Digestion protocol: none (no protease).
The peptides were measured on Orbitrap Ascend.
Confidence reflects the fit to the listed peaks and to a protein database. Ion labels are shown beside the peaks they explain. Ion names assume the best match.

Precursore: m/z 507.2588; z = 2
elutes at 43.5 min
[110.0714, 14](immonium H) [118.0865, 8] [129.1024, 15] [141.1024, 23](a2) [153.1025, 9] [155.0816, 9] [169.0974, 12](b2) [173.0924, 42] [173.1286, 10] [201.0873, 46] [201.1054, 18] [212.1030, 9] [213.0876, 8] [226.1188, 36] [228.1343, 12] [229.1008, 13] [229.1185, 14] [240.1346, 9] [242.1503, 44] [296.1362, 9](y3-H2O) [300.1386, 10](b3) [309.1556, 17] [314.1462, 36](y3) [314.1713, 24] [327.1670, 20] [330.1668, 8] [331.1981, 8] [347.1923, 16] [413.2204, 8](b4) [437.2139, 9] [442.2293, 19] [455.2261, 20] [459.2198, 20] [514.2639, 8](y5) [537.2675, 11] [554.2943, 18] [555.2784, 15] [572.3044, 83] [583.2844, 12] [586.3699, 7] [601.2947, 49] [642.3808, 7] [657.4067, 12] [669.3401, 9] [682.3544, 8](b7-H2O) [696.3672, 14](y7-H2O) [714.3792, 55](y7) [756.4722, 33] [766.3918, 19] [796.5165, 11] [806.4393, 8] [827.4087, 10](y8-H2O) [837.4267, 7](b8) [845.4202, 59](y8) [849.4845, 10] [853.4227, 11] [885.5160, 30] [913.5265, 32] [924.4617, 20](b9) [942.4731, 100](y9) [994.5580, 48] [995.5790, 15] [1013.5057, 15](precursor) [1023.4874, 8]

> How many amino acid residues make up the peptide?
10 residues.

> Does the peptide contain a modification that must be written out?
No modifications to list.

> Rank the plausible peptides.
APMLSTVHSA, 0.99
Another precursor seems to contribute: AEIQPQTQV, charge 2, m/z 507.27; its peaks: y1 118.0865, b2 201.0873, b3 314.1713, y3 347.1923, b4 442.2293, y5 572.3044